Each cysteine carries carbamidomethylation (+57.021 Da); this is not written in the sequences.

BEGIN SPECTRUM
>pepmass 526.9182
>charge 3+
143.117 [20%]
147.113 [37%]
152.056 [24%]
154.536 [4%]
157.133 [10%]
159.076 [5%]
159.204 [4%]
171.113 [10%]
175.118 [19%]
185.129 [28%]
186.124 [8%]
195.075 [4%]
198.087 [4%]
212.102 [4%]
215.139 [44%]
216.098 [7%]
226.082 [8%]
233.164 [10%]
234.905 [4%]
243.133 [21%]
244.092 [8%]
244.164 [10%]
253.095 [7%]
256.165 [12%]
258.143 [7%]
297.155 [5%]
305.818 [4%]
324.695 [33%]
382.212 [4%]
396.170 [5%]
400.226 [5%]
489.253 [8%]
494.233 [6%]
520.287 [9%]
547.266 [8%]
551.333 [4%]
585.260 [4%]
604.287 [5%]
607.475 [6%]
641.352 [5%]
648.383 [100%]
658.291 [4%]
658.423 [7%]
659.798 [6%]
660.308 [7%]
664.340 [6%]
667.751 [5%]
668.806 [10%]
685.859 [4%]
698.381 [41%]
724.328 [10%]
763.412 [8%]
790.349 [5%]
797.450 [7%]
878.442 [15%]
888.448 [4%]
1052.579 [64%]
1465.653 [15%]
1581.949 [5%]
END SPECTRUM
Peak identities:
| m/z | ion |
|---|---|
| 147.113 | y1 +K |
| 551.333 | y4 +FTR |
| 648.383 | y5 +P |
| 324.695 | y5++ |
| 763.412 | y6 +D |
| 382.212 | y6++ |
| 878.442 | y7 +D |
| 547.266 | y9++ +SQ |
| 604.287 | y10++ +N |
| 668.806 | y11++ +E |
| 1465.653 | y12 +E |
| 243.133 | b2 +IE |
| 659.798 | y11-H2O++ |
| 660.308 | y11-NH3++ |
| 724.328 | y12-H2O++ |
| 215.139 | a2 |
| 198.087 | internal SQ-H2O |
| 216.098 | internal SQ |
| 226.082 | internal EN-H2O |
| 244.092 | internal EN |
ID: IEENSQDDPFTRK
Estimated confidence: 99%
Mods: none
Elemental formula: C66H103N19O26
Share of listed intensity explained: 47%
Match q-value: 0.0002
Protein match: RNA polymerase-associated protein RTF1 homolog (rtfo-1, G5EBY0)
Protein positions: 481-493
Species: Caenorhabditis elegans
Stretches of unproven order: S5-Q6, F10-R12

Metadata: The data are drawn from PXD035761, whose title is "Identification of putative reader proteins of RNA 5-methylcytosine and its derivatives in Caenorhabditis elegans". Species: Caenorhabditis elegans. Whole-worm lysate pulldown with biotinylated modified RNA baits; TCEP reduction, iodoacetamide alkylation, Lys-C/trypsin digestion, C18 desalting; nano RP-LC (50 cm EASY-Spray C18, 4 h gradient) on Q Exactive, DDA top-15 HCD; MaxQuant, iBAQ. Experimental condition: material: whole worm lysate, RNA bait pulldown; time: gravid adult; medium: NGM plates with E. coli HB101. The digest was prepared with trypsin. Instrument for these spectra: Q Exactive. The peak lists were processed by MaxQuant, which moves fragments of known charge to their 1+ m/z.